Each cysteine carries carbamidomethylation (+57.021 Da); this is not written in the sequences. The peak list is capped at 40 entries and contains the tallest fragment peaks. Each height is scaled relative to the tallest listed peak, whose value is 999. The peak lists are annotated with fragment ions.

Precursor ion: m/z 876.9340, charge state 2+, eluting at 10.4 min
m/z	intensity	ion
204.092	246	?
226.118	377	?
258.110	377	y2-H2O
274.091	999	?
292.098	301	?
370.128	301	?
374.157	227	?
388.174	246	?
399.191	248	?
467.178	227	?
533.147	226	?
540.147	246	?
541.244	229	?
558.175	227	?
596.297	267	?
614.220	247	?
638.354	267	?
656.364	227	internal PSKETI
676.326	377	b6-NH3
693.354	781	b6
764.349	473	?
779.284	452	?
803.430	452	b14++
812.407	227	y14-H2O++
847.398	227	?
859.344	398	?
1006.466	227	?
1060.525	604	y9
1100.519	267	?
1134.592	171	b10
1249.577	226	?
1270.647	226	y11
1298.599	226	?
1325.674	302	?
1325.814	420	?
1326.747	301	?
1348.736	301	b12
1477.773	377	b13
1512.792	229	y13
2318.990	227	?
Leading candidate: [Gln->pyro-Glu]-QEKNPLPSKETIEQE - strong, 90%
Modifications: cyclisation to pyroglutamate on the N-terminus
Precursor mass error: -2.5 ppm
Share of listed intensity explained: 34%
Cleavages seen: 7 of 14
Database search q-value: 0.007
Protein match: Thymosin beta-4 (TMSB4X, P62328)
Position in protein: 24-38
Neutral mass: 1751.853 Da

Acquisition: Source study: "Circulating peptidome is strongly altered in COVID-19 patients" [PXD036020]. The origin of the sample is Homo sapiens. Experimental condition: material: citrate plasma; extract: peptides (anion exchange enrichment, C18 SPE); clinical group: mild COVID-19. Digestion: none; peptides measured without protease treatment. Instrument used: Q Exactive Plus.